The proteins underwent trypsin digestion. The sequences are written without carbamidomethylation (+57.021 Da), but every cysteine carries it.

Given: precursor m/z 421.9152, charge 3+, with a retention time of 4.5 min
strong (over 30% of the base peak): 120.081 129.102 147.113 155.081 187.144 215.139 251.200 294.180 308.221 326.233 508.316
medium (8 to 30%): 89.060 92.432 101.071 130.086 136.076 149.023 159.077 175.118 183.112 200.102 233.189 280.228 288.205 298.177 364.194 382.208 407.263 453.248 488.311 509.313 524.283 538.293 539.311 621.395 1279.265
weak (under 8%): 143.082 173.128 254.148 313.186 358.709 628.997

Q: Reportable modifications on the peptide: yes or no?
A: No modifications to list.

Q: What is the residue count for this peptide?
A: The peptide has 12 residues.

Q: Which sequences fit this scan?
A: QALSAATLTLFK
Match confidence: secure

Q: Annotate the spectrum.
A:
ion	m/z
a1	101.071
imm F	120.081
y1-H2O	129.102
y1-NH3	130.086
internal-AA	143.082
y1	147.113
internal-SA	159.077
internal-TL-CO	187.144
b2	200.102
internal-TL	215.139
y2	294.180
b3	313.186
b4-H2O	382.208
y3	407.263
b5-H2O	453.248
y4	508.316
b6-H2O	524.283
y5	621.395

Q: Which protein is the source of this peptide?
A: UPF0174 protein HP_1588 (HP_1588, O26107, Helicobacter pylori), residues 147 to 158.